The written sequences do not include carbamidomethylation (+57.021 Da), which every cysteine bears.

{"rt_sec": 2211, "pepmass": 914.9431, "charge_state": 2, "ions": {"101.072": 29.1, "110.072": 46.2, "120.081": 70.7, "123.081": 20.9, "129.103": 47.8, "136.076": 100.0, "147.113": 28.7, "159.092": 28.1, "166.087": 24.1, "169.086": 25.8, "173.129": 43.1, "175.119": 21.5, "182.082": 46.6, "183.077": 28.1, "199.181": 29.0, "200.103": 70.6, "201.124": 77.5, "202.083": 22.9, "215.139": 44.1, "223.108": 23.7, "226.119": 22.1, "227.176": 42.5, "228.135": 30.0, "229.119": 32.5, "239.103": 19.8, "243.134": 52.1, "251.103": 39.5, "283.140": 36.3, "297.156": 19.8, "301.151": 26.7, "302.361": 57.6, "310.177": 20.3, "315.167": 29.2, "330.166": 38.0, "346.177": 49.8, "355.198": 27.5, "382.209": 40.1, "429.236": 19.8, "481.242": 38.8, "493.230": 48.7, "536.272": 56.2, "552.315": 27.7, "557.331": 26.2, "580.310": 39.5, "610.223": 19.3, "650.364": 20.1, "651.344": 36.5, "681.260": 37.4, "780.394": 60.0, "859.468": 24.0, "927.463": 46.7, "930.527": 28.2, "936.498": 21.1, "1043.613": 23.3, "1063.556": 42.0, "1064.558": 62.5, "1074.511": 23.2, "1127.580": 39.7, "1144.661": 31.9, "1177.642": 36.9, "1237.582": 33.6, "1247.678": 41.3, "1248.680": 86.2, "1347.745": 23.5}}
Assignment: YSLEVADADGHNPQSLL
How sure: 80%
Assignments: imm(Q) = 101.07; imm(H) = 110.07; imm(Y) = 136.08; a2 = 223.11; y2-H2O = 227.18; b2 = 251.10; b3-H2O = 346.18; b4 = 493.23; y5 = 557.33; y12 = 1237.58

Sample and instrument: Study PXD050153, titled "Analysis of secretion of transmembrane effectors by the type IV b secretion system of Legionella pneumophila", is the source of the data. organism=Legionella pneumophila. The proteins were cleaved with trypsin. Setup: Q Exactive, HCD.